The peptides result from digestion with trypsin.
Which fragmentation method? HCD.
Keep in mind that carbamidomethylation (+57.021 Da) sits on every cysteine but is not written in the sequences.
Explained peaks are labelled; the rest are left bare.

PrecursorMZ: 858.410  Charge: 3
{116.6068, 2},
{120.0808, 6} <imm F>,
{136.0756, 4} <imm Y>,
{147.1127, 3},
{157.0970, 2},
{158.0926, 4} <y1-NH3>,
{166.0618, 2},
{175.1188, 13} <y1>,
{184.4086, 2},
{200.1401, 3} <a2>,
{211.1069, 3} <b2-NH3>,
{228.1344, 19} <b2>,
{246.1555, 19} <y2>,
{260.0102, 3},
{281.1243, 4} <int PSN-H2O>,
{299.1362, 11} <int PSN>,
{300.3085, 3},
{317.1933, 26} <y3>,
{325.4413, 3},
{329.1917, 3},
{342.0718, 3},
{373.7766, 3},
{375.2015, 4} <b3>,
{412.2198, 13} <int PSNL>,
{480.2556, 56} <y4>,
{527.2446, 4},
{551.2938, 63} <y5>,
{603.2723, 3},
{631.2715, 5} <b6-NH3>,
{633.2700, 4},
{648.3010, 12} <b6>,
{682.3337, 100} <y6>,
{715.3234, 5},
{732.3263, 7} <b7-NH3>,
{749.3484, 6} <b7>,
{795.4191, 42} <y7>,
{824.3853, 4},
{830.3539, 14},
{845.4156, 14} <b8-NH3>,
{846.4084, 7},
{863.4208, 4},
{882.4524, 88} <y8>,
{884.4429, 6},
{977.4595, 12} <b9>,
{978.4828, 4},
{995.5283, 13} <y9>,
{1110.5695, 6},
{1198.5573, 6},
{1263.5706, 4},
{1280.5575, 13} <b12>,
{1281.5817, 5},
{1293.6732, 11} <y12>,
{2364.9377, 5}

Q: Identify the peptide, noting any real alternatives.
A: LNFSGETLDSTDPSNLSLMAYAAR, very high, 99%

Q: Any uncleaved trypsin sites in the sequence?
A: It has none.